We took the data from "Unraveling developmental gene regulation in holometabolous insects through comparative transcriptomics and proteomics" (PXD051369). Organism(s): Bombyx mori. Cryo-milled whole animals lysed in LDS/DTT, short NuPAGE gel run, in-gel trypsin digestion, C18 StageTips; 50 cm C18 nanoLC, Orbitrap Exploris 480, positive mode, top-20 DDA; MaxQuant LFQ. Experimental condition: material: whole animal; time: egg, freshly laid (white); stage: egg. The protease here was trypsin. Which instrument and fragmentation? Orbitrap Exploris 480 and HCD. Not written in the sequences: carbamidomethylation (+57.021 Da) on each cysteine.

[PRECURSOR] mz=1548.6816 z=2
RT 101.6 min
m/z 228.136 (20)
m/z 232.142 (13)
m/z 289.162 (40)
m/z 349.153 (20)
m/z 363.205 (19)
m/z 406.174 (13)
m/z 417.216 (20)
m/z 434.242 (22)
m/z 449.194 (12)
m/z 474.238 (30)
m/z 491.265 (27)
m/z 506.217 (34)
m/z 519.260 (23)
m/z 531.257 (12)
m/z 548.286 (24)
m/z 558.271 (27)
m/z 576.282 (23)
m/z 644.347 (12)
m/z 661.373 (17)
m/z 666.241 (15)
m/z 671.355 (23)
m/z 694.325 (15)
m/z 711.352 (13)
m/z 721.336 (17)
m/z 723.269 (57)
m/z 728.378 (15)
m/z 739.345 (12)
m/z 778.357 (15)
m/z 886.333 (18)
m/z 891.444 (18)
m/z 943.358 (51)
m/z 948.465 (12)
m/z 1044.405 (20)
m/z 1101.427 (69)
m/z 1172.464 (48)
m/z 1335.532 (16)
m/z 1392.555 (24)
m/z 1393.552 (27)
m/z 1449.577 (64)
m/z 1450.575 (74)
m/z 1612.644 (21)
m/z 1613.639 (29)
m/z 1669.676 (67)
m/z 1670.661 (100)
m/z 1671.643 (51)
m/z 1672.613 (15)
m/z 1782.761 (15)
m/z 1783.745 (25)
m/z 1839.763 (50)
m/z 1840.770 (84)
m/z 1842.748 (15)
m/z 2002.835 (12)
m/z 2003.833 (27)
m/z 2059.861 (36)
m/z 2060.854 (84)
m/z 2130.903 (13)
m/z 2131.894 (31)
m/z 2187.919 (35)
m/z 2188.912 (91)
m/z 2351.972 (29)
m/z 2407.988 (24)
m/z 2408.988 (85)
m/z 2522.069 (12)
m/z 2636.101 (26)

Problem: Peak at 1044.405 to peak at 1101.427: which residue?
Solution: That is a gap of 57.022, so it matches glycine (G) (residue mass 57.021).

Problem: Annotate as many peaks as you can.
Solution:
232.14 → y2
289.16 → y3
449.19 → y4
506.22 → y5
666.24 → y6
723.27 → y7
886.33 → y8
943.36 → y9
1044.41 → y10
1101.43 → y11
1172.46 → y12
1335.53 → y13
1392.56 → y14
1449.58 → y15
1612.64 → y16
1669.68 → y17
1782.76 → y18
1839.76 → y19
2002.84 → y20
2059.86 → y21
2130.90 → y22
2187.92 → y23
2407.99 → y25
228.14 → b3
519.26 → b6
576.28 → b7
558.27 → b7-H2O
671.36 → b8-H2O
728.38 → b9-H2O
891.44 → b10-H2O
948.47 → b11-H2O
491.27 → a6
548.29 → a7
349.15 → GYAG internal
1393.55 → y14 isotope
1450.58 → y15 isotope
1613.64 → y16 isotope
1840.77 → y19 isotope
2003.83 → y20 isotope
2060.85 → y21 isotope
2131.89 → y22 isotope

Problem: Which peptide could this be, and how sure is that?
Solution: GIGYAGGLGYGAGYGLGYGGYAGTGYGCGCGGR
Estimated confidence: almost certain
Runners-up: none in contention

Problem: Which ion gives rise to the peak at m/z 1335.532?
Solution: The ion y13 gives the peak at m/z 1335.532; it corresponds to the last 13 residues (YAGTGYGCGCGGR), charge 1+.